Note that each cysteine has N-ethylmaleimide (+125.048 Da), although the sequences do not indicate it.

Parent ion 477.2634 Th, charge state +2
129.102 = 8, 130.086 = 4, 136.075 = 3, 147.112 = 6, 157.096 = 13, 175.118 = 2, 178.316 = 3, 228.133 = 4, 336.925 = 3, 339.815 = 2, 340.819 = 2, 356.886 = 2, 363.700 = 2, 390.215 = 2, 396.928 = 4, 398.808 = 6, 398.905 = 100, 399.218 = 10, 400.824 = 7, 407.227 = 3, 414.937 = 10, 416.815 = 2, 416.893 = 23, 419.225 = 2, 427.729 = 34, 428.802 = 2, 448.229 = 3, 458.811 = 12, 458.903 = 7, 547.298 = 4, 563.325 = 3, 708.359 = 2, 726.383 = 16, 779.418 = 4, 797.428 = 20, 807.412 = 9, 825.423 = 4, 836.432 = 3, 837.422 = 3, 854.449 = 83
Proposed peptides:
1. VGAYRPYK: 0.99
Monoisotopic mass: 952.5131 Da
Mass error: -0.8 ppm
Intensity explained: 53%
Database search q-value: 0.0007
Neutral mass: 952.512 Da
Stretches of unproven order: P6-Y7
Peak labels: y7 at 854.449, y7^2 at 427.729, y6 at 797.428, y5 at 726.383, b2 at 157.096, y6^2 at 399.218, b7 at 807.412, a2 at 129.102, y1 at 147.112, y1-NH3 at 130.086, a7 at 779.418, b3 at 228.133, b5 at 547.298, y3 at 407.227, internal GAYR at 448.229, y7-NH3 at 837.422, y4 at 563.325, imm. Y at 136.075, y5^2 at 363.700

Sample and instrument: Species listed for the study: Yarrowia lipolytica and Rhodotorula toruloides. Recorded for this sample: strain: IFO0880; material: cells; method: label-free data-dependent acquisition, Orbitrap Fusion Lumos. The protein sample was treated with trypsin for digestion. Which fragmentation method? HCD.